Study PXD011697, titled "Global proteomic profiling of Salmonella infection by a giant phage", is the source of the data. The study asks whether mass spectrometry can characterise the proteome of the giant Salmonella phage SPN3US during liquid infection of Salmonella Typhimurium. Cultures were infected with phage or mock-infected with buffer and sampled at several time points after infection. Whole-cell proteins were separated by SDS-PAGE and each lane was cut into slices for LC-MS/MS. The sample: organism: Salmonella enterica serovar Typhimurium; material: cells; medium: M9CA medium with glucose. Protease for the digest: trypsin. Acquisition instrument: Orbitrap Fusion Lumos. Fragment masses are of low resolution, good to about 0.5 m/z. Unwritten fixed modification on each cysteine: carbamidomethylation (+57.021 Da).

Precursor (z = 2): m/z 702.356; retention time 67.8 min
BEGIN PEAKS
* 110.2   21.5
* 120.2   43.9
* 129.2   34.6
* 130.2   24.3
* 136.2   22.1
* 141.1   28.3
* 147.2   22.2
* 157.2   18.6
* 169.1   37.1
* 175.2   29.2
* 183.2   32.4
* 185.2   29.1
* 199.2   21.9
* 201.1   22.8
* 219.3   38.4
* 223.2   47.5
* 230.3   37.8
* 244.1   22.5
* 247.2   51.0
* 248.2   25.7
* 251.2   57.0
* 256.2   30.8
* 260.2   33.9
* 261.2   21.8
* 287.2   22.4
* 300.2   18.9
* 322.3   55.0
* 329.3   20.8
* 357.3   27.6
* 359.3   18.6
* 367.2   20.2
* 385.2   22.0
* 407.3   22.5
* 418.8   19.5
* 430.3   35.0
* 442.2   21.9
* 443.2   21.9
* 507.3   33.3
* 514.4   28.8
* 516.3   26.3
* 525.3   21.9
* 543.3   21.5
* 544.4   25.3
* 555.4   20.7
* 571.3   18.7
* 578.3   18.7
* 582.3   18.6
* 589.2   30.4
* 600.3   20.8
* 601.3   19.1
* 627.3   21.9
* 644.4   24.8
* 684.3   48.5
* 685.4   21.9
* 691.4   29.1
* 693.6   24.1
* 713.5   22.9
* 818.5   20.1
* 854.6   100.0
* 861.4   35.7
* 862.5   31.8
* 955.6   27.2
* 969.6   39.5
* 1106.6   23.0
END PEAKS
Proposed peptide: PASEGTGIIAGGAM[+15.9949]R, 90%
Bonds covered: 11 of 14 | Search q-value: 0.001 | Cleavage: one end was not made by the enzyme | Order not shown by the fragments: P1-A2, G11-A13
Identified fragments: a2 at 141.1, y1-H2O at 157.2, b2 at 169.1, y1 at 175.2, b3 at 256.2, y2 at 322.3, a4 at 357.3, b4-H2O at 367.2, b4 at 385.2, b5 at 442.2, y5 at 507.3, b6-H2O at 525.3, b6 at 543.3, y6 at 578.3, b7-H2O at 582.3, b7 at 600.3, y7 at 691.4, precursor-H2O++ at 693.6, b8 at 713.5, y9 at 861.4